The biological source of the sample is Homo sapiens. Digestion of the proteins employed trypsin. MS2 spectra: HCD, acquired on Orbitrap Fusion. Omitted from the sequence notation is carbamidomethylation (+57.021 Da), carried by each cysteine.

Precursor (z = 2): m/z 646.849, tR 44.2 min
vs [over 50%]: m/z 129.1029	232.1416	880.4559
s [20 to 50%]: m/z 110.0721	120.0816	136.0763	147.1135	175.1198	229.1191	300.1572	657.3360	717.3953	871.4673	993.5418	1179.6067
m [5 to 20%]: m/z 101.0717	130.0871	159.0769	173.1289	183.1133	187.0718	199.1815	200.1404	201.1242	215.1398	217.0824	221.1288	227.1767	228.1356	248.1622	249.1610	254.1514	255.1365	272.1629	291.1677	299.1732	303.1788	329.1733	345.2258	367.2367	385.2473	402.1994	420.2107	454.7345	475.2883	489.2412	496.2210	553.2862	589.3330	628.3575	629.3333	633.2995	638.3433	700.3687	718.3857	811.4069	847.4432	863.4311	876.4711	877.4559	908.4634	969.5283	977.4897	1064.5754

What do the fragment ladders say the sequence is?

Taking the precursor at m/z 646.849 with its charge of 2+, we get a neutral mass of 1291.683 Da.

Series: y; read from: C-terminus; start: water plus a proton (19.018):
y1 147.1135: +128.0957 = K
y2 248.1622: +101.0487 = T
y4 475.2883: +227.1261 = a gap that fits A + R, or L/I + N, or Q + V (order open)
y5 589.3330: +114.0447 = N
y6 717.3953: +128.0623 = Q
y7 880.4559: +163.0606 = Y
y8 993.5418: +113.0859 = L/I
y9 1064.5754: +71.0336 = A
y10 1179.6067: +115.0313 = tentatively D
From the last y ion to the intact peptide (MH+): 113.08 = L/I

Start at 1.007 (a proton) and follow the b series from the N-terminus:
b2 229.1191: +228.1118 = a gap that fits D + L/I, or E + V, or M + P (order open)
b3 300.1572: +71.0381 = A

Putting the steps together: L[115.0313]ALYQN[227.1261]TK. This is not a full sequence. L = Leu or Ile.

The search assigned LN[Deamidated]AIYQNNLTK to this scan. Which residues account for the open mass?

N[Deamidated] accounts for the 115.0313 gap (calc. 115.027).
NL accounts for the 227.1261 gap (calc. 227.127).
The peptide's calculated mass is 1291.677 Da.

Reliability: 99%
Peak identities: {"y7+": 880.46, "y1-H2O+": 129.10, "y8+": 993.54, "b3+": 300.16, "b2+": 229.12, "immonium Y": 136.08, "y6+": 717.40, "y10+": 1179.61, "y1+": 147.11, "y5+": 589.33, "y9+": 1064.58, "int(NL-CO)": 200.14, "a3+": 272.16, "int(NL)": 228.14, "y6-NH3+": 700.37, "y2+": 248.16, "y7-NH3+": 863.43, "immonium Q": 101.07, "int(N[Deamidated]A-CO)": 159.08, "y1-NH3+": 130.09, "a2+": 201.12, "int(LT)": 215.14, "int(N[Deamidated]A)": 187.07, "y4+": 475.29}